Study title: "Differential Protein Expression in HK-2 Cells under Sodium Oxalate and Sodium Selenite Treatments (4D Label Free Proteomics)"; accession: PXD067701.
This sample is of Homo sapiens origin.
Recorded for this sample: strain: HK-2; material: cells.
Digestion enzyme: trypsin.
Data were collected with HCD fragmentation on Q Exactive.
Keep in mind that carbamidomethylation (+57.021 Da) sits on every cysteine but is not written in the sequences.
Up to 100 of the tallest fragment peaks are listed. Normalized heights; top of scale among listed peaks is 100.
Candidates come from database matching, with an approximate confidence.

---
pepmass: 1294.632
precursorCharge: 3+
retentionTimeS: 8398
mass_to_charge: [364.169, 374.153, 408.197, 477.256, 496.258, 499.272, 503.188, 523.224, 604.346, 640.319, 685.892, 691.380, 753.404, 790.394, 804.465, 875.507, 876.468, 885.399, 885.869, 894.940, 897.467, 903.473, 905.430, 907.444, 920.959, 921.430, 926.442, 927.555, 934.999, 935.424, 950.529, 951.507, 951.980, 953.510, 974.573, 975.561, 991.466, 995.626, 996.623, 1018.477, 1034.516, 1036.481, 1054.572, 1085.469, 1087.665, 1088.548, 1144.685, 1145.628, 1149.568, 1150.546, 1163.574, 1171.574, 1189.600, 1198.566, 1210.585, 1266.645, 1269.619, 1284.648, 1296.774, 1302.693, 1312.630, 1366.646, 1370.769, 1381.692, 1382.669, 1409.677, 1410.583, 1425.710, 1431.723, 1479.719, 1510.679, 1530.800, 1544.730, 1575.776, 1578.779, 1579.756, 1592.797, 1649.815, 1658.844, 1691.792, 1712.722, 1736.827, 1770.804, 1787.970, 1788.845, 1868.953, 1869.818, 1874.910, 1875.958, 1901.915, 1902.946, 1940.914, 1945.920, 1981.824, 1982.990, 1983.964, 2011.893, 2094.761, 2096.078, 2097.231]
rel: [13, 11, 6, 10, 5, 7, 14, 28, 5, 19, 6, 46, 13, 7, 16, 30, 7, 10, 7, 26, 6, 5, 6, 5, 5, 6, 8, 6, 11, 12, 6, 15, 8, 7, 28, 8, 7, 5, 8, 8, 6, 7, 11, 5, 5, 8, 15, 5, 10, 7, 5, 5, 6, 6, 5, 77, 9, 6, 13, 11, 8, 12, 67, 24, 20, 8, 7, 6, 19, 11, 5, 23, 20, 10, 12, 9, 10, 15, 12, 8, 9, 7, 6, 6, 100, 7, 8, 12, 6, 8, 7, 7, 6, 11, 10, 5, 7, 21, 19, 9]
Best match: NMQEPIALHEMDTSNGVLLPFYDPDTSIIYLCGK
Certainty: 0.90
Explained intensity: 35% | Backbone bonds with an ion: 18 of 33 | Neutral mass: 3880.874 Da
Assignments:
1788.845,y15
1266.645,y11
523.224,int PFYD
894.940,y15^2
1381.692,y12
1544.730,y13
640.319,y5
2096.078,y18-H2O
503.188,b4
364.169,y3
753.404,y6
1054.572,y9
374.153,b3
477.256,y4
1901.915,y16
1691.792,y14
953.510,y8
408.197,int PFY
1034.516,b9
897.467,b8
1163.574,b10
1510.679,b13